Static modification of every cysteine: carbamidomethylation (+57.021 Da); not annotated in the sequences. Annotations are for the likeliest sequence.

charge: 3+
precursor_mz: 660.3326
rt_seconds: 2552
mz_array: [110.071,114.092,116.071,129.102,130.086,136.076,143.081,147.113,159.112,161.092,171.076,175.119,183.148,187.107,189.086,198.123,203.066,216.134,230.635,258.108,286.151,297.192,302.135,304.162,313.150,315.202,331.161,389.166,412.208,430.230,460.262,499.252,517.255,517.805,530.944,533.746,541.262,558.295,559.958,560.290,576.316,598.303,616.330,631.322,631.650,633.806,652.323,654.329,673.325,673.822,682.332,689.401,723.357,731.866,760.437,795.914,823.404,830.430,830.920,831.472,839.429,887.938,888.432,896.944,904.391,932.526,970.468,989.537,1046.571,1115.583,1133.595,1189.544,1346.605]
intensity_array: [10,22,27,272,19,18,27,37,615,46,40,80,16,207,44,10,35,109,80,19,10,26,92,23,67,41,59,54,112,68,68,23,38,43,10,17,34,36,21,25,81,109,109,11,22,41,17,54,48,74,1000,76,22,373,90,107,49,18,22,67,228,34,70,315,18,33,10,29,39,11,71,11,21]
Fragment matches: 175.119 (y1 +R), 304.162 (y2 +E), 460.262 (y3 +R), 230.635 (y3++), 823.404 (y6 +TFD), 412.208 (y6++), 533.746 (y8++ +QD), 633.806 (y10++ +SL), 682.332 (y11++ +P), 731.866 (y12++ +V), 795.914 (y13++ +K), 839.429 (y14++ +S), 559.958 (y14+++), 896.944 (y15++ +D), 631.322 (y16+++ +V), 187.107 (b2 +SV), 302.135 (b3 +D), 389.166 (b4 +S), 517.255 (b5 +K), 616.330 (b6 +V), 286.151 (y2-H2O), 673.325 (y11-H2O++), 673.822 (y11-NH3++), 723.357 (y12-NH3++), 830.430 (y14-H2O++), 830.920 (y14-NH3++), 887.938 (y15-H2O++), 888.432 (y15-NH3++), 499.252 (b5-H2O), 159.112 (a2), 654.329 (precursor-H2O+++), 198.123 (int SK-H2O), 203.066 (int DS), 216.134 (int SK), 297.192 (int SKV-H2O), 313.150 (int DSK-H2O), 315.202 (int SKV), 331.161 (int DSK), 430.230 (int VDSK), 541.262 (int PSLQD), 560.290 (y14+++ M+1)
Proposed sequence: SVDSKVPSLQDTFDRER - firm, 99%
Modifications: none | Explained intensity: 76% | Source protein: Mitochondria-eating protein (SPATA18, Q8TC71) | Residues: 94-110 | Species: Homo sapiens | Neutral mass: 1977.976 Da | Stretches of unproven order: S8-L9, Q10-D11, T12-D14

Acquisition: The sample was taken from Homo sapiens. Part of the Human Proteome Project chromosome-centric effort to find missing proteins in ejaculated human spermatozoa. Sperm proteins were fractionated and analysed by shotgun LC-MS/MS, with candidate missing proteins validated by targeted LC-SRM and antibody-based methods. Sample details: material: ejaculated spermatozoa. Digest: trypsin. Peptides were fragmented with HCD.